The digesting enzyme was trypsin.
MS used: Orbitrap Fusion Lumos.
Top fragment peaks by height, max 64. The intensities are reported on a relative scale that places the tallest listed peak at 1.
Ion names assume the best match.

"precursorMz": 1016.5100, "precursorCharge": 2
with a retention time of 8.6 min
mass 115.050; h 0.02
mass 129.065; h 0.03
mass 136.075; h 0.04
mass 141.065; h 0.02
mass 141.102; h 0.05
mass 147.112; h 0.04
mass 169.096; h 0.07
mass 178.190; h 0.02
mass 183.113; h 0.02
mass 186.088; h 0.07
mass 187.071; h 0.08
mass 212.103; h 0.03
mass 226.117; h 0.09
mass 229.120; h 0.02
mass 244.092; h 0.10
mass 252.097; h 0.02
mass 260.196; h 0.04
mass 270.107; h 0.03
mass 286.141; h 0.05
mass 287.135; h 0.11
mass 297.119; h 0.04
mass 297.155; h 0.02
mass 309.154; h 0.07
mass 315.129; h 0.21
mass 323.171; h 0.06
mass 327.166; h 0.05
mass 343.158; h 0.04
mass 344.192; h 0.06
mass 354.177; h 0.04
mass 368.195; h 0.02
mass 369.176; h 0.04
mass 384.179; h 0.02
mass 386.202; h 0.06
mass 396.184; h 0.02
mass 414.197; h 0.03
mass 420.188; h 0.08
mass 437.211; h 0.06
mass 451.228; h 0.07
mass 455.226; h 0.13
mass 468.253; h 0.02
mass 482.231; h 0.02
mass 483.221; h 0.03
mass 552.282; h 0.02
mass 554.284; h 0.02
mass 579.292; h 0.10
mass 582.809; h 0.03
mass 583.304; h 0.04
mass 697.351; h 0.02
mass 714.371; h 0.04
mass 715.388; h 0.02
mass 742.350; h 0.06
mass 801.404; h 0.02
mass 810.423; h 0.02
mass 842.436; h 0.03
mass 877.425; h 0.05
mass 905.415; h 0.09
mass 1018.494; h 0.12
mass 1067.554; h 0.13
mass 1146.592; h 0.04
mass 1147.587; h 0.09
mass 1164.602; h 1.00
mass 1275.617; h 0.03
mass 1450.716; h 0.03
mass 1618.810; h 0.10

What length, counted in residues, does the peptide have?
Residues: 19.

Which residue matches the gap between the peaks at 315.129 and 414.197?
The step is 99.068; valine (V) has residue mass 99.068 and matches it.

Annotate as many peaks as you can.
147.112: y1; 260.196: y2; 714.371: y5; 842.436: y6; 1067.554: y8; 1164.602: y9; 582.809: y9^2; 697.351: y11^2; 1450.716: y12; 1618.810: y14; 129.065: b2; 186.088: b3; 315.129: b4; 414.197: b5; 1147.587: y9-17; 1275.617: y10-17; 801.404: y14-17^2; 297.119: b4-18; 396.184: b5-18; 287.135: a4; 386.202: a5; 115.050: GG internal; 141.102: PA-28 internal; 169.096: PA internal; 187.071: GE internal; 226.117: QP internal; 229.120: EV internal; 244.092: GGE internal; 286.141: GEV internal; 309.154: TQP-18 internal; 323.171: QPP internal; 327.166: TQP internal; 343.158: GGEV internal; 354.177: PQQ internal; 420.188: QQY internal; 451.228: QPPQ internal; 455.226: PAGTQ internal; 482.231: PQQQ internal; 742.350: PPQQQY internal; 136.075: Imm-Y

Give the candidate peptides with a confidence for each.
* AGGEVPAGTQPPQQQYYLK (confident, 99%)

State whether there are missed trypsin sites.
No missed sites.

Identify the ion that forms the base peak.
The peak at m/z 1164.602 comes from y9, that is, the last 9 residues (PPQQQYYLK), charge 1+.

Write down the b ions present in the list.
b2, b3, b4 and b5.

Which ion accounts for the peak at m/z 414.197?
m/z 414.197 is due to b5, that is, the first 5 residues (AGGEV), charge 1+.